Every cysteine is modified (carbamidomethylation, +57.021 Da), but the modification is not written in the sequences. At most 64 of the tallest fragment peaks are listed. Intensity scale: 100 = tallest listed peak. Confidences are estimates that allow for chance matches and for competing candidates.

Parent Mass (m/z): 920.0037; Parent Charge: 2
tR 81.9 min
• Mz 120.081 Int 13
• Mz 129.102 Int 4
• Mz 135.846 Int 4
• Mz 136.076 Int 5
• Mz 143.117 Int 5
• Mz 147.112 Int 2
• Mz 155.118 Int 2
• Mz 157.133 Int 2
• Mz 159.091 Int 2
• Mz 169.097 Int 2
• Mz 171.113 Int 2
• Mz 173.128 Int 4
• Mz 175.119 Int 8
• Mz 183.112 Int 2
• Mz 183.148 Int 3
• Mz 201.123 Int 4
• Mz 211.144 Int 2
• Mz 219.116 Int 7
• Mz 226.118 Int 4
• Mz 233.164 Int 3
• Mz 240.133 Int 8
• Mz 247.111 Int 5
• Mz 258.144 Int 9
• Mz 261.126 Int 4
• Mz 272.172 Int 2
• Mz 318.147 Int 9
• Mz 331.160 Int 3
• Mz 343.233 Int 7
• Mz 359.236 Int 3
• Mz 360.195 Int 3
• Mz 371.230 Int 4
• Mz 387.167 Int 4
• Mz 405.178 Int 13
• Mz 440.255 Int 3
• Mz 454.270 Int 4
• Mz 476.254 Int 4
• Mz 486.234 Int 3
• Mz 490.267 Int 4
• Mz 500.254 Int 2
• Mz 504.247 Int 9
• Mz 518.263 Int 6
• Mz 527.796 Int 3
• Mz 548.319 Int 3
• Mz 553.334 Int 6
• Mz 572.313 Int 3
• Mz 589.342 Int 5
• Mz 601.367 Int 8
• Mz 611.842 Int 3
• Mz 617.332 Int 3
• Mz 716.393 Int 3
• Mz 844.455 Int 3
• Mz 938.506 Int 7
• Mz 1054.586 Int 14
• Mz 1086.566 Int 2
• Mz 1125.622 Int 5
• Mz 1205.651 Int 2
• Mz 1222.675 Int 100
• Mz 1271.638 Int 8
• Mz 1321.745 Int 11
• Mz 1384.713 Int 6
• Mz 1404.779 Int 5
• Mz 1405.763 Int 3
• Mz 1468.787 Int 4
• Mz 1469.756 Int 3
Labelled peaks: y1 +R = 175.119; y3 +AL = 359.236; y5 +LE = 601.367; y6 +D = 716.393; y7 +Q = 844.455; y9 +PI = 1054.586; y9²⁺ = 527.796; y10 +A = 1125.622; y11 +P = 1222.675; y11²⁺ = 611.842; y12 +V = 1321.745; y13 +M[+15.9949] = 1468.787; b2 +LS = 201.123; b3 +G = 258.144; b4 +I = 371.230; b5 +M[+15.9949] = 518.263; b6 +V = 617.332; y11-NH3 = 1205.651; y13-CH4SO = 1404.779; b2-H2O = 183.112; b3-H2O = 240.133; b5-H2O = 500.254; b6-CH4SO = 553.334; a2 = 173.128; a4 = 343.233; a5 = 490.267; int GI-CO = 143.117; int PA = 169.097; int GI = 171.113; int PI-CO = 183.148; int PI = 211.144; int M[+15.9949]V-CO = 219.116; int M[+15.9949]V = 247.111; int IM[+15.9949] = 261.126; int GIM[+15.9949] = 318.147; int IM[+15.9949]V = 360.195; int SGIM[+15.9949] = 405.178
Interpretation: LSGIM[+15.9949]VPAPIQDLEALR, 99%
Modifications: oxidation on M5
Explained intensity: 72%
Backbone bonds with an ion: 12 of 16
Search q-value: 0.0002
Protein match: Ataxin-10 (Atxn10, P28658)
Order not fixed by the main ion series: L1-S2, P9-I10, L13-E14, A15-L16

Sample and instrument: The sample is from Mus musculus. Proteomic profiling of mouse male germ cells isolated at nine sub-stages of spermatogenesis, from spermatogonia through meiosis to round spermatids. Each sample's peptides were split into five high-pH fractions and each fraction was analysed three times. The sample: material: male germ cells; fraction: fraction 4. The sample was digested using trypsin. Instrument = Q Exactive HF; fragmentation = HCD.